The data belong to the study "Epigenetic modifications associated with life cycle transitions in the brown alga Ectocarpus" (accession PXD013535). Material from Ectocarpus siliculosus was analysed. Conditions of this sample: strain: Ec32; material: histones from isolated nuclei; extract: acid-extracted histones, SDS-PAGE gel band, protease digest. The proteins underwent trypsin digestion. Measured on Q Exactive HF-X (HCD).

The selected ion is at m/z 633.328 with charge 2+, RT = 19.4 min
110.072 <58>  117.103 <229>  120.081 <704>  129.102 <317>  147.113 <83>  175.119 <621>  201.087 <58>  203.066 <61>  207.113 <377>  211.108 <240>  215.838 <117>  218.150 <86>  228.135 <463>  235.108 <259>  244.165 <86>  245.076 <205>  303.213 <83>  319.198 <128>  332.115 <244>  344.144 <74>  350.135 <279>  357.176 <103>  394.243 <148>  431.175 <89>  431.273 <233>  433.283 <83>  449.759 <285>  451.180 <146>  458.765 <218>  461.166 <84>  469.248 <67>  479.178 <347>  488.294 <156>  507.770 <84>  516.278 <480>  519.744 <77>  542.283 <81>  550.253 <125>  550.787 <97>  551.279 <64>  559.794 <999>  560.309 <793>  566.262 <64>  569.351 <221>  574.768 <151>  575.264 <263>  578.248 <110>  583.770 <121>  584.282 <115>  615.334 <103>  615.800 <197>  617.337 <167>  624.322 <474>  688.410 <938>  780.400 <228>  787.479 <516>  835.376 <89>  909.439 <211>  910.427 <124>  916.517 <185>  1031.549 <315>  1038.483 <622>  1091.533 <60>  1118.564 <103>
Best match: FSDEVKEQKR
Confidence: 0.99
PTMs: none
Elemental formula: C54H88N16O19
Intensity explained: 59%
Bonds covered: 8 of 9
Source protein: Light harvesting complex protein (LHCP27, D7FKU2)
Position in protein: 83-92
Precursor neutral mass: 1264.641 Da
Peak assignments:
110.072 <58>[none]  117.103 <229>[none]  120.081 <704>[F immonium]  129.102 <317>[none]  147.113 <83>[none]  175.119 <621>[y1]  201.087 <58>[none]  203.066 <61>[int(SD)]  207.113 <377>[a2]  211.108 <240>[none]  215.838 <117>[none]  218.150 <86>[none]  228.135 <463>[none]  235.108 <259>[b2]  244.165 <86>[none]  245.076 <205>[int(DE)]  303.213 <83>[y2]  319.198 <128>[none]  332.115 <244>[none]  344.144 <74>[int(DEV)]  350.135 <279>[b3]  357.176 <103>[none]  394.243 <148>[y6++]  431.175 <89>[int(SDEV)]  431.273 <233>[y3]  433.283 <83>[none]  449.759 <285>[y7-H2O++]  451.180 <146>[a4]  458.765 <218>[y7++]  461.166 <84>[b4-H2O]  469.248 <67>[none]  479.178 <347>[b4]  488.294 <156>[none]  507.770 <84>[y8-NH3++]  516.278 <480>[y8++]  519.744 <77>[none]  542.283 <81>[none]  550.253 <125>[a5]  550.787 <97>[y9-H2O++]  551.279 <64>[y9-NH3++]  559.794 <999>[y9++]  560.309 <793>[none]  566.262 <64>[none]  569.351 <221>[none]  574.768 <151>[none]  575.264 <263>[none]  578.248 <110>[b5]  583.770 <121>[none]  584.282 <115>[none]  615.334 <103>[none]  615.800 <197>[none]  617.337 <167>[none]  624.322 <474>[p-H2O++]  688.410 <938>[y5]  780.400 <228>[none]  787.479 <516>[y6]  835.376 <89>[b7]  909.439 <211>[none]  910.427 <124>[none]  916.517 <185>[y7]  1031.549 <315>[y8]  1038.483 <622>[none]  1091.533 <60>[b9]  1118.564 <103>[none]
Looks chimeric with: VQEEYEANRK/2 at m/z 633.31, with y1 (147.113); b2 (228.135); b3 (357.176); y4 (488.294); y5 (617.337); y6 (780.400); y7 (909.439); y8 (1038.483)